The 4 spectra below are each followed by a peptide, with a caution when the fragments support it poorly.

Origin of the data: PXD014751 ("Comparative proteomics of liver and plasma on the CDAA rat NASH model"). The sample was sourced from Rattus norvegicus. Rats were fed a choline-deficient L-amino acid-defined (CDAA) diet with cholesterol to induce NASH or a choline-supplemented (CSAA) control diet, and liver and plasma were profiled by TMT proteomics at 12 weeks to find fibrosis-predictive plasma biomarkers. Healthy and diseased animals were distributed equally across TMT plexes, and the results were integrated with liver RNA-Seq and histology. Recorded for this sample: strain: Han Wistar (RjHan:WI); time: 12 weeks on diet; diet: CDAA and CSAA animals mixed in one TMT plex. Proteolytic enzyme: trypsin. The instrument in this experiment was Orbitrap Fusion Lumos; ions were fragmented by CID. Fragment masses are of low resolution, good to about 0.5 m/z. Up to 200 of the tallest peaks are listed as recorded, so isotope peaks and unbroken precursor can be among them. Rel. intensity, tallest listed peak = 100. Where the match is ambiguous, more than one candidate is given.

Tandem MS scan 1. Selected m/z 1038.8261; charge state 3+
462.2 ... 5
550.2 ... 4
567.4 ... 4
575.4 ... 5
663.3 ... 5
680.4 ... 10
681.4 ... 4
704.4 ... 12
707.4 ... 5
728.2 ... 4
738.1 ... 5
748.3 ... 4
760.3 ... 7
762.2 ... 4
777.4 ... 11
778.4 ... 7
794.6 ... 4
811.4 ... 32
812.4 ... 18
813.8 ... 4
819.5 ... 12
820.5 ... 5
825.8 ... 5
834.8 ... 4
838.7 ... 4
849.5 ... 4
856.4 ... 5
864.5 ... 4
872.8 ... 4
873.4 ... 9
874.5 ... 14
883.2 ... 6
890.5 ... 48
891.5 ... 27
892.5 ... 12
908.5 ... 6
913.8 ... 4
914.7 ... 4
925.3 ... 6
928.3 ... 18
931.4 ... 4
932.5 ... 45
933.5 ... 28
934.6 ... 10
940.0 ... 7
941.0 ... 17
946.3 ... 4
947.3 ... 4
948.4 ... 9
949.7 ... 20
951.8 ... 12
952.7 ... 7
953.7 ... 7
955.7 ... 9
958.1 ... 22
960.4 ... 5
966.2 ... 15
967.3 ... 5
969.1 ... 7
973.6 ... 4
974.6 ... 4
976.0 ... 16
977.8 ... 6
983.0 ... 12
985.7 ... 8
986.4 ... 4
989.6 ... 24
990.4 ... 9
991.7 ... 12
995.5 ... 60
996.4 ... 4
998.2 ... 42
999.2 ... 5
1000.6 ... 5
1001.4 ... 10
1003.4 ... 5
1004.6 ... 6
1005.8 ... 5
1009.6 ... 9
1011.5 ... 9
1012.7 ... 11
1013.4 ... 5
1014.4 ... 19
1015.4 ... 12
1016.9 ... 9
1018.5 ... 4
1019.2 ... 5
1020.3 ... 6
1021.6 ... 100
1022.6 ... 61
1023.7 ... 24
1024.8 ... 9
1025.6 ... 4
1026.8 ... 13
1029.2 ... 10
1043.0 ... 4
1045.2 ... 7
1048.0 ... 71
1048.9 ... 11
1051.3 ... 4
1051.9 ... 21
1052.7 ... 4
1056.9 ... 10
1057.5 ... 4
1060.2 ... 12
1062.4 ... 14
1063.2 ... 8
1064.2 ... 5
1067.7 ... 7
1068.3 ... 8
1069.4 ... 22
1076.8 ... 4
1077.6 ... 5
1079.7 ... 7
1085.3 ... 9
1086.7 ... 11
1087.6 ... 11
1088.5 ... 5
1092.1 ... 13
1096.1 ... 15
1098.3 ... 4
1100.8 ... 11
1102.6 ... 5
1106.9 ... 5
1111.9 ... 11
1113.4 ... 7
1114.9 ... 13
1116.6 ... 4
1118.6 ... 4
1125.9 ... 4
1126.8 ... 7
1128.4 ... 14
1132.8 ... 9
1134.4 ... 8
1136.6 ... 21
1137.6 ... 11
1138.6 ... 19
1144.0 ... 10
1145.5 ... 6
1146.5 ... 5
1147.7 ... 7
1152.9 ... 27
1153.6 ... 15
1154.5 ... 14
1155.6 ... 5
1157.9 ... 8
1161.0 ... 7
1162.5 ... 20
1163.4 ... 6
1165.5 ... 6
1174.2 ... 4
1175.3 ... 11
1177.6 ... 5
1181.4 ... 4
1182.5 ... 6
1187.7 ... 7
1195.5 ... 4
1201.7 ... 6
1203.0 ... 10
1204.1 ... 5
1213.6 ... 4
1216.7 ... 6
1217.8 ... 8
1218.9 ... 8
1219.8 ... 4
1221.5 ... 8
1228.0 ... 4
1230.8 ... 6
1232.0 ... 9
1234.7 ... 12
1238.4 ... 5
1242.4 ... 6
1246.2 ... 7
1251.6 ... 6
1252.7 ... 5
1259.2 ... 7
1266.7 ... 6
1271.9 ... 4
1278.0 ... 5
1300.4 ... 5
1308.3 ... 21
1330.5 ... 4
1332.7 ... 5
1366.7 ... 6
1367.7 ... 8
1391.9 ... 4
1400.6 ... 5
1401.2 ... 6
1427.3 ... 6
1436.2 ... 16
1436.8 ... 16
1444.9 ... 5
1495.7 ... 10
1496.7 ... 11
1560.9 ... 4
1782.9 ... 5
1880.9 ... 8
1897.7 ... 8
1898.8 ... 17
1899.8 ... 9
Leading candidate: [TMT6plex]-TMLEDLGM[Oxidation]DDEGDDDPVPLPNVNAAIL
Confidence: high, 90%
Matched intensity: 26%
Residues the ladder does not order: T1-M2, D10-E11, G12-D14, P20-L27
Fragment matches: 811.4 y8, 1021.6 y10, 1217.8 y12, 1332.7 y13, 462.2 b2, 575.4 b3, 704.4 b4, 819.5 b5, 932.5 b6, 989.6 b7, 1136.6 b8, 1251.6 b9, 1495.7 b11, 1897.7 b15, 949.7 b15²⁺, 998.2 b16²⁺, 1096.1 b18²⁺, 1152.9 b19²⁺, 1118.6 b8-H2O, 812.4 y8 iso1, 820.5 b5 iso1, 933.5 b6 iso1, 990.4 b7 iso1, 1022.6 y10 iso1, 1137.6 b8 iso1, 1252.7 b9 iso1, 1496.7 b11 iso1

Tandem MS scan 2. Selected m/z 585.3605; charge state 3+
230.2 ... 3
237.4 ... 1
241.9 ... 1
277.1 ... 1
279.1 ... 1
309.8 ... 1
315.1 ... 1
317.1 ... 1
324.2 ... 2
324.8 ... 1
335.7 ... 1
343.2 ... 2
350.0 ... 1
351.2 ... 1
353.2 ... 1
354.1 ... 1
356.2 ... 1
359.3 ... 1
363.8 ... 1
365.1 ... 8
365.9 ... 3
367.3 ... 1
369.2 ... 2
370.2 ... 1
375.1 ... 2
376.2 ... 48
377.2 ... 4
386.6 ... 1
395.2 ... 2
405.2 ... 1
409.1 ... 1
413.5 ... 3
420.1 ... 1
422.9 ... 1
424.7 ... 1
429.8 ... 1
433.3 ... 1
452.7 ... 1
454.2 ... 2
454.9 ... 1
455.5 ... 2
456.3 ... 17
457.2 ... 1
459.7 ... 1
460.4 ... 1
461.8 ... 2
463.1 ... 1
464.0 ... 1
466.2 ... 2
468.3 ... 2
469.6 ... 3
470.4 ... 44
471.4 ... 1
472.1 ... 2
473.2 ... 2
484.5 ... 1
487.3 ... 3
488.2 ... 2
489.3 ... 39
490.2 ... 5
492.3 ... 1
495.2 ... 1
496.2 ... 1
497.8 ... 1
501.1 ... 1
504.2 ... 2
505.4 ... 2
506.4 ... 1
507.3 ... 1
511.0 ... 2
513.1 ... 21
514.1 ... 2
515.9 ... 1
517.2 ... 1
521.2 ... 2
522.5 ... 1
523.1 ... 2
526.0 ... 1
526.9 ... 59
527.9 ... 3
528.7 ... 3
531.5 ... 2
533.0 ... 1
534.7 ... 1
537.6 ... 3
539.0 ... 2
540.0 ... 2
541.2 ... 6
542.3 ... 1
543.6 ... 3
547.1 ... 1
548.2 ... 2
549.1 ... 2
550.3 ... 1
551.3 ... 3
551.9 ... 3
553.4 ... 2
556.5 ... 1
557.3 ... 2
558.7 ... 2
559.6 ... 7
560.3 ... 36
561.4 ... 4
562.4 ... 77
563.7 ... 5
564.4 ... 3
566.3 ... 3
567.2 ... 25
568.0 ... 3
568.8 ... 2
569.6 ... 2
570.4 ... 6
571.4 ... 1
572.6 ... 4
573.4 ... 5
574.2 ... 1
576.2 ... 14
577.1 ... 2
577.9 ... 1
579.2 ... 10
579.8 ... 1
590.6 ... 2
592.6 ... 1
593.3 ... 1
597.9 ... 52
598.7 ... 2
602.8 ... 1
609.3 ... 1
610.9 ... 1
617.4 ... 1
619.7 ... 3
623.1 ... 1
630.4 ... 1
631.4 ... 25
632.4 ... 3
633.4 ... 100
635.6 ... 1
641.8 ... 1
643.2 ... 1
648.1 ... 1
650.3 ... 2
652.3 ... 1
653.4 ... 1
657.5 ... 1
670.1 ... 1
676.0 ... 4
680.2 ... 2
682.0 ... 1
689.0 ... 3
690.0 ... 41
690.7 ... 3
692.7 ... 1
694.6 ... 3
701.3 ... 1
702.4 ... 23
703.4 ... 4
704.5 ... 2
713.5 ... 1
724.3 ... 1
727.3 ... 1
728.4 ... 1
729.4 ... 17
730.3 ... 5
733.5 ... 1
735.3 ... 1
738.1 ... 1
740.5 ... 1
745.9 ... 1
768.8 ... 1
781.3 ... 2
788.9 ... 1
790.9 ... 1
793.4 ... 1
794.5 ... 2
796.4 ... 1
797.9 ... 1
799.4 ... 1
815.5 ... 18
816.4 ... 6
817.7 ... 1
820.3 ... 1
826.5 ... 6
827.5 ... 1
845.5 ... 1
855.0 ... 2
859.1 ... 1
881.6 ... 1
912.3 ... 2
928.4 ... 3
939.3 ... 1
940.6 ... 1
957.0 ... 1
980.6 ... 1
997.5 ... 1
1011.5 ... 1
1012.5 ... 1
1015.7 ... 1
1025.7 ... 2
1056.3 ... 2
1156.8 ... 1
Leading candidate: [TMT6plex]-NFTHPLLAAALK[TMT6plex]
Confidence: very high, 99%
Matched intensity: 67%
Protein: Transducin beta-like protein 2 (Tbl2, A6J0E6)
Location: 72-83
Residues the ladder does not order: N1-H4
Fragment matches: 376.2 y1, 489.3 y2, 560.3 y3, 631.4 y4, 702.4 y5, 815.5 y6, 513.1 y8²⁺, 729.4 b4, 826.5 b5, 470.4 b6²⁺, 526.9 b7²⁺, 562.4 b8²⁺, 597.9 b9²⁺, 633.4 b10²⁺, 690.0 b11²⁺, 456.3 y7-NH3²⁺ or y7-H2O²⁺, 579.2 precursor-H2O³⁺, 377.2 y1 iso1, 490.2 y2 iso1, 561.4 y3 iso1, 703.4 y5 iso1, 730.3 b4 iso1, 816.4 y6 iso1, 827.5 b5 iso1

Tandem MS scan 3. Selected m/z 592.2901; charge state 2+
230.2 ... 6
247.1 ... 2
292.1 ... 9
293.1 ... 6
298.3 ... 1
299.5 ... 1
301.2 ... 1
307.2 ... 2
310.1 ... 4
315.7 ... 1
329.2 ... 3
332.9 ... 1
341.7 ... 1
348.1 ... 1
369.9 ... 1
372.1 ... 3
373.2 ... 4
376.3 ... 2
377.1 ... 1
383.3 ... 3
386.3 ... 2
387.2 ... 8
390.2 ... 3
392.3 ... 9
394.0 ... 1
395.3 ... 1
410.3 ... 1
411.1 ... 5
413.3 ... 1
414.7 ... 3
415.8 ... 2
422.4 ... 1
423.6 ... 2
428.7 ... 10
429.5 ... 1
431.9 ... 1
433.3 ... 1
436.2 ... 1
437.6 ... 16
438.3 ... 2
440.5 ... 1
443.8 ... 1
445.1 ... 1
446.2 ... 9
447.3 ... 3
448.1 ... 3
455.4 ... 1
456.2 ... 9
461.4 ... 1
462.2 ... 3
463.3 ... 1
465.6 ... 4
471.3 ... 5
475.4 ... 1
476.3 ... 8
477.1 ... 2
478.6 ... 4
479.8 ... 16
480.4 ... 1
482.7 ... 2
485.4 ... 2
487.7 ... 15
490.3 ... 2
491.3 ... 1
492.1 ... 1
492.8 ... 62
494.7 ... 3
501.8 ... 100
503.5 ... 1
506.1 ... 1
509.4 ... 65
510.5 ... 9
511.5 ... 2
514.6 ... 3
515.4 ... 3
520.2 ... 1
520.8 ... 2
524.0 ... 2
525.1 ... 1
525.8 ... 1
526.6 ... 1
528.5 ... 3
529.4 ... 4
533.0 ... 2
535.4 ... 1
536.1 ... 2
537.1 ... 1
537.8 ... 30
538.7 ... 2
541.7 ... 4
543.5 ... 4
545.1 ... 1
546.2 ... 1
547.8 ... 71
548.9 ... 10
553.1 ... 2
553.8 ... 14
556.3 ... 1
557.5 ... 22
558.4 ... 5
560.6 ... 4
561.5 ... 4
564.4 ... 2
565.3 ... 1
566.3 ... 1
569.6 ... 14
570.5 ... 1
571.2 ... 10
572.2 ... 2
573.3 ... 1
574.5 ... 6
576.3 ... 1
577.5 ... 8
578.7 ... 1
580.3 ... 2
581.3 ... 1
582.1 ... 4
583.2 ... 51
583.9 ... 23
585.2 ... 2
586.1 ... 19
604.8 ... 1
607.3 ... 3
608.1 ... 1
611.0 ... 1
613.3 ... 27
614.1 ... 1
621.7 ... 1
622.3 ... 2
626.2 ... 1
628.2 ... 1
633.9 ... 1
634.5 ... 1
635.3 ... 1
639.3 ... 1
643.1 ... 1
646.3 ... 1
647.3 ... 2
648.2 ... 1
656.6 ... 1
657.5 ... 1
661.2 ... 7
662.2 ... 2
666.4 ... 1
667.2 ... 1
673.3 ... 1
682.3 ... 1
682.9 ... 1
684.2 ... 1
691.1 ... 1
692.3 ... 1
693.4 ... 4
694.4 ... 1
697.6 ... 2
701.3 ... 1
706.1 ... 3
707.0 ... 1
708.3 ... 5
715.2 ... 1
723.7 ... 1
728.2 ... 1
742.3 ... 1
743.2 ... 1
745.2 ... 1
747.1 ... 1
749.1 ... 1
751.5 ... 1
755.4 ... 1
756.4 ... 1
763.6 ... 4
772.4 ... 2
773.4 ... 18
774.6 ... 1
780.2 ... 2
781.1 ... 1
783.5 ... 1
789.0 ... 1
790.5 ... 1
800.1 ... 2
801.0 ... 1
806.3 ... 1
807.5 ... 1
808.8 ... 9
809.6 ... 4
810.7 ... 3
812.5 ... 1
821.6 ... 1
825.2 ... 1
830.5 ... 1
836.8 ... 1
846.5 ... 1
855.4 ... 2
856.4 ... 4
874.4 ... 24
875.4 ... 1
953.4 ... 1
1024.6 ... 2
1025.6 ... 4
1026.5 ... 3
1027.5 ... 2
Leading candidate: [TMT6plex]-VFHC[Carbamidomethyl]TQY
Confidence: very high, 98%
Matched intensity: 27%
Residues the ladder does not order: none
Fragment matches: 310.1 y2, 411.1 y3, 571.2 y4, 708.3 y5, 329.2 b1, 476.3 b2, 613.3 b3, 773.4 b4, 874.4 b5, 501.8 b6²⁺, 292.1 y2-H2O, 856.4 b5-H2O, 583.2 precursor-H2O²⁺, 572.2 y4 iso1, 614.1 b3 iso1, 774.6 b4 iso1, 875.4 b5 iso1

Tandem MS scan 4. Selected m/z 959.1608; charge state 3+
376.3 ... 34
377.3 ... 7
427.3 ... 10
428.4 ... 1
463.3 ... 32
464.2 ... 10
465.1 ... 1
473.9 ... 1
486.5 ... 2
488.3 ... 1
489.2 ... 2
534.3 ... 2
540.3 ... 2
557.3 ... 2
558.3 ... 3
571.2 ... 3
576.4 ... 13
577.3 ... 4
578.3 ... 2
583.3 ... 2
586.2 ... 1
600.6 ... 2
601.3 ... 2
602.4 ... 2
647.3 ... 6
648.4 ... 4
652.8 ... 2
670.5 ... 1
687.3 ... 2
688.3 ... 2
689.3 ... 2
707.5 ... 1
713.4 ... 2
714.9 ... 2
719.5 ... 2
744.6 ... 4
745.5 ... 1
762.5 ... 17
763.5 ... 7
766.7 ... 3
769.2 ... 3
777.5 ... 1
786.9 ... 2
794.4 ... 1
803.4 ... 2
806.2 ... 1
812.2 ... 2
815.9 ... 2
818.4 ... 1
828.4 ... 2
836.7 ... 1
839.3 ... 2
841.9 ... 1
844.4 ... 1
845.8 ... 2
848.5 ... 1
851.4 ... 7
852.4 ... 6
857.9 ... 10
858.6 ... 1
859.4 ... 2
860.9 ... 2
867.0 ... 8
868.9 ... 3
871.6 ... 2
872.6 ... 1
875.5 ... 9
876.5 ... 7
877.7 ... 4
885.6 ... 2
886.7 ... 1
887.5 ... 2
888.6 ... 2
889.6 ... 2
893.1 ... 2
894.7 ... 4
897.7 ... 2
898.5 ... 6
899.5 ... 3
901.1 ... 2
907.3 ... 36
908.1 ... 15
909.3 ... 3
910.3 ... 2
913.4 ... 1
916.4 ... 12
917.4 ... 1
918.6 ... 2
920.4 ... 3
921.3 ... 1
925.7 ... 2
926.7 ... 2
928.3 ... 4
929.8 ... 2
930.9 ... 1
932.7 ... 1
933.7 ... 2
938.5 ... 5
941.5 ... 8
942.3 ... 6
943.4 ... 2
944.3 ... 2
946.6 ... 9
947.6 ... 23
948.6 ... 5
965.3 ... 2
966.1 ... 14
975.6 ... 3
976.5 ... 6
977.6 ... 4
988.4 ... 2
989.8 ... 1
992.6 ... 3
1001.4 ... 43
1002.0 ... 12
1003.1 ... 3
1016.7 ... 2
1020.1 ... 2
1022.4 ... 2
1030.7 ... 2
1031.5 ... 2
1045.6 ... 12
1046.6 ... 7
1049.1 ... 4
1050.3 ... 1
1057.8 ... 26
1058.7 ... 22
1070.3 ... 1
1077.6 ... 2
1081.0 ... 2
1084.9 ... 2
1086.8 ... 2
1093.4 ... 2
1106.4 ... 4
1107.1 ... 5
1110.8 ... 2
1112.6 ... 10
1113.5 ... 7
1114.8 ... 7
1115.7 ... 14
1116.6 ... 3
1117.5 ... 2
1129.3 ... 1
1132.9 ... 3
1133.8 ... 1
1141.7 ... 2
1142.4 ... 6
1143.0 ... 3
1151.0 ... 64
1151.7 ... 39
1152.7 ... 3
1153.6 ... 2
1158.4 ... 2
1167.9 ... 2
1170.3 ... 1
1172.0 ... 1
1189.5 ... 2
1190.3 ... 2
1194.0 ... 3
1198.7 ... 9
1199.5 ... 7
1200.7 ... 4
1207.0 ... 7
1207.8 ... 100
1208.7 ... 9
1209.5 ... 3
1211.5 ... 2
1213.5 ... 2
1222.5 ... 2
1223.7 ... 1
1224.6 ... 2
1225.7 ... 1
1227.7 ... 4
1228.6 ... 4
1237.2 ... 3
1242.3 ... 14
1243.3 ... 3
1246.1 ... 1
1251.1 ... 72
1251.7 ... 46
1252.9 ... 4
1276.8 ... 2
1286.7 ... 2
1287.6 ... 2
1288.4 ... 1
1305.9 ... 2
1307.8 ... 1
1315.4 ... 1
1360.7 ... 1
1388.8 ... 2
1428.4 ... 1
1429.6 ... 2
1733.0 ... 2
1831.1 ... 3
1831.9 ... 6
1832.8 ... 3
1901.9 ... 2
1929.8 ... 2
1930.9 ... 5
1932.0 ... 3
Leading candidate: [TMT6plex]-QQN[Deamidated]SYGGFSSTQDTVVALDALSK[TMT6plex]
Confidence: low, 60%
Other possibilities: [TMT6plex]-Q[Deamidated]QNSYGGFSSTQDTVVALDALSK[TMT6plex] (very low, 20%); [TMT6plex]-QQ[Deamidated]NSYGGFSSTQDTVVALDALSK[TMT6plex] (very low, 10%)
Fragment matches (best match): 376.3 y1, 463.3 y2, 576.4 y3, 647.3 y4, 762.5 y5, 875.5 y6, 946.6 y7, 1045.6 y8, 851.4 b5, 1112.6 b8, 1199.5 b9, 916.4 b15²⁺, 1929.8 b16, 1001.4 b17²⁺, 1057.8 b18²⁺, 1151.0 b20²⁺, 1251.1 b22²⁺, 558.3 y3-H2O, 1227.7 y10-H2O, 907.3 b15-H2O²⁺, 857.9 b14-H2O²⁺ or b14-NH3²⁺, 377.3 y1 iso1, 464.2 y2 iso1, 577.3 y3 iso1, 763.5 y5 iso1, 876.5 y6 iso1, 1046.6 y8 iso1, 1113.5 b8 iso1, 1228.6 y10-H2O iso1